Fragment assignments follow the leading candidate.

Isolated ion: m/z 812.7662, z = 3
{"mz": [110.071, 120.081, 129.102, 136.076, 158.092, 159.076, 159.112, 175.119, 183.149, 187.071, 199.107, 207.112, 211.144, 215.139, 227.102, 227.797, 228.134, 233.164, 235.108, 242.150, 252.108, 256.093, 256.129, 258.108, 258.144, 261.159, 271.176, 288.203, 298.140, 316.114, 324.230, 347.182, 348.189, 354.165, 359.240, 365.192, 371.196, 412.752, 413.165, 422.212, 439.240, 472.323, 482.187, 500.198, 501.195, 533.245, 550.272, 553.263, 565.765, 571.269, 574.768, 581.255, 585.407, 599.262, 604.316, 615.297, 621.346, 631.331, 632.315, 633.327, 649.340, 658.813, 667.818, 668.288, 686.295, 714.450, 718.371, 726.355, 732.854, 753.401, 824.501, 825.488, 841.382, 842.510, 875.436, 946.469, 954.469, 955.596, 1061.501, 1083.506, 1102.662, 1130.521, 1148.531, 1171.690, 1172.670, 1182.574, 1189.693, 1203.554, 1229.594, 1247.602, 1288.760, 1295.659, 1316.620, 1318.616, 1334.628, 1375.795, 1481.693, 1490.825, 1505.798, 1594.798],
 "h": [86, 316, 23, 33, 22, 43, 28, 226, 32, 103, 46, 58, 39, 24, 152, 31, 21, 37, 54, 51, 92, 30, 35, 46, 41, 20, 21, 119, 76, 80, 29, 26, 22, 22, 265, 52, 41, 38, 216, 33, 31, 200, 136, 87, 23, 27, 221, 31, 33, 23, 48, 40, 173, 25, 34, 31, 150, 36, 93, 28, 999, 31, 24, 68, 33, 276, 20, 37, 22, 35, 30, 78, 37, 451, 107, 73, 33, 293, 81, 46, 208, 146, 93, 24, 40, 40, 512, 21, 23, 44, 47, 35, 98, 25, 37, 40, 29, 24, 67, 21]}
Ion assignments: y1+ +R = 175.119, y2+ +L = 288.203, y3+ +A = 359.240, y4+ +L = 472.323, y5+ +L = 585.407, y6+ +E = 714.450, y7+ +Q = 842.510, y8+ +L = 955.596, y9+ +F = 1102.662, y10+ +S = 1189.693, y11+ +V = 1288.760, y12+ +S = 1375.795, y13+ +D = 1490.825, b2+ +HN = 252.108, b3+ +L = 365.192, b4+ +G = 422.212, b5+ +Q = 550.272, b6+ +V = 649.340, b8+ +PE = 875.436, b9+ +A = 946.469, b10+ +D = 1061.501, b11+ +S = 1148.531, b11++ = 574.768, b12+ +V = 1247.602, b13+ +S = 1334.628, b13++ = 667.818, b14+ +F = 1481.693, b15+ +L = 1594.798, y1-NH3+ = 158.092, y2-NH3+ = 271.176, y7-H2O+ = 824.501, y7-NH3+ = 825.488, y7-H2O++ = 412.752, y10-H2O+ = 1171.690, y10-NH3+ = 1172.670, b3-H2O+ = 347.182, b5-NH3+ = 533.245, b6-H2O+ = 631.331, b6-NH3+ = 632.315, b11-H2O+ = 1130.521, b11-H2O++ = 565.765, b12-H2O+ = 1229.594, b12-H2O++ = 615.297, b13-H2O+ = 1316.620, b13-H2O++ = 658.813, a6+ = 621.346, internal PE-CO = 199.107, internal SF-CO = 207.112, internal PE = 227.102, internal NL = 228.134, internal FL-CO = 233.164, internal SF = 235.108, internal LQ = 242.150, internal QE = 258.108, internal FL = 261.159, internal PEA = 298.140, internal SFL = 348.189, internal PEAD = 413.165, internal PEADS = 500.198, internal PEADSV = 599.262, imm H = 110.071, imm F = 120.081
Putative peptide: HNLGQVPEADSVSFLQELLALR
Probability correct: 99%
Other possibilities: -
PTMs: none | Precursor error: -1.7 ppm | Intensity explained: 82% | Bonds covered: 19 of 21 | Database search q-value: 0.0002 | Stretches of unproven order: H1-N2, P7-E8
Likely co-fragmented peptide: GEELFTGVVPILVELDGDVNGHK/3 at m/z 813.09, with b2+ = 187.071, b3+ = 316.114, y7+ = 726.355, y8+ = 841.382, y9+ = 954.469, y10+ = 1083.506, y11+ = 1182.574, y12+ = 1295.659, y14+ = 1505.798

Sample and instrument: Source organism: Mus musculus. The digest was prepared with trypsin. Instrument: Orbitrap Exploris 480 (fragmentation by HCD).